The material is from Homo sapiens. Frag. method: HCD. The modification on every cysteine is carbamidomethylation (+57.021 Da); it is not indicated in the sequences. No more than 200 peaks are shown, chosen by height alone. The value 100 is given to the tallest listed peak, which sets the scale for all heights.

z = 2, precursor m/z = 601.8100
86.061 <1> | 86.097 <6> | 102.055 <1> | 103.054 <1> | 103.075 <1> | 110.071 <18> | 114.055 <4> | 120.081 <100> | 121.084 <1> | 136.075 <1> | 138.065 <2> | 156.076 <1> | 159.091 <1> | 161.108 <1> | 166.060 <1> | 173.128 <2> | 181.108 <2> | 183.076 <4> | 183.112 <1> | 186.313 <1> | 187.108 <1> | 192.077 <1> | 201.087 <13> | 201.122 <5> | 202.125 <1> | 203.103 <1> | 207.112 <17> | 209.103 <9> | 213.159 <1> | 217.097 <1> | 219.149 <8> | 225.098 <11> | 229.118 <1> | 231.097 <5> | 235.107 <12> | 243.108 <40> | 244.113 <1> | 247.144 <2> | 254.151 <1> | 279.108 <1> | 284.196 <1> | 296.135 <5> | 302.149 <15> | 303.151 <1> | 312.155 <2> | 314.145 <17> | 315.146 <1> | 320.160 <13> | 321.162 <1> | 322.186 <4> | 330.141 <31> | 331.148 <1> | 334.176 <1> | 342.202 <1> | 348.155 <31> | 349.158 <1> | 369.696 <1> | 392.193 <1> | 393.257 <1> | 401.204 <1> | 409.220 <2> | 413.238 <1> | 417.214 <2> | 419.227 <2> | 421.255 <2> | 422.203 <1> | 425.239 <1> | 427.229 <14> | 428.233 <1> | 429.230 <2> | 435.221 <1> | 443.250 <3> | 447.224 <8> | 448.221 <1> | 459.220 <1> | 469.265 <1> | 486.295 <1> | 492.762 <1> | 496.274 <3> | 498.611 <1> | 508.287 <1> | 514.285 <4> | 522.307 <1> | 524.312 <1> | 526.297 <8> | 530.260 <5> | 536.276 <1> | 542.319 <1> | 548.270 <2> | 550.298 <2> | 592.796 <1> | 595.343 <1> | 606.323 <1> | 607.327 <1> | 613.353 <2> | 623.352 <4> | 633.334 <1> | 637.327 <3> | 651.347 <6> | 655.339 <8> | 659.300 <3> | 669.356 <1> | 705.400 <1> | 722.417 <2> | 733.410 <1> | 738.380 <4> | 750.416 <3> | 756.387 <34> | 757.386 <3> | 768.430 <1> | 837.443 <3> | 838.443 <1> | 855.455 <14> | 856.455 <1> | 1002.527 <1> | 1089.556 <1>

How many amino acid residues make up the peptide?
11 residues.

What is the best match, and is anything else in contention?
[Acetyl]-ASFVTEVLAHS (0.99)

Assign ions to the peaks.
{"243.108": "y2", "314.145": "y3", "427.229": "y4", "526.297": "y5", "655.339": "y6", "756.387": "y7", "855.455": "y8", "1002.527": "y9", "1089.556": "y10", "114.055": "b1", "201.087": "b2", "348.155": "b3", "447.224": "b4", "548.270": "b5", "225.098": "y2-H2O", "296.135": "y3-H2O", "409.220": "y4-H2O", "508.287": "y5-H2O", "637.327": "y6-H2O", "738.380": "y7-H2O", "369.696": "y7-H2O²⁺", "837.443": "y8-H2O", "419.227": "y8-H2O²⁺", "492.762": "y9-H2O²⁺", "536.276": "y10-H2O²⁺", "183.076": "b2-H2O", "330.141": "b3-H2O", "530.260": "b5-H2O", "659.300": "b6-H2O", "86.061": "a1", "320.160": "a3", "592.796": "p-H2O²⁺", "173.128": "int VT-CO", "181.108": "int AH-CO", "183.112": "int VT-H2O", "201.122": "int VT", "203.103": "int TE-CO", "207.112": "int SF-CO", "209.103": "int AH", "213.159": "int VL", "217.097": "int SF-H2O", "219.149": "int FV-CO", "229.118": "int EV", "231.097": "int TE", "235.107": "int SF", "247.144": "int FV", "284.196": "int VLA", "322.186": "int LAH", "334.176": "int SFV", "342.202": "int EVL", "413.238": "int EVLA", "421.255": "int VLAH", "435.221": "int SFVT", "443.250": "int TEVL", "86.097": "imm(L/I)", "102.055": "imm(E)", "110.071": "imm(H)", "120.081": "imm(F)", "121.084": "imm(F) iso1", "202.125": "int VT iso1", "244.113": "y2 iso1", "315.146": "y3 iso1", "321.162": "a3 iso1", "331.148": "b3-H2O iso1", "349.158": "b3 iso1", "428.233": "y4 iso1", "757.386": "y7 iso1", "838.443": "y8-H2O iso1", "856.455": "y8 iso1"}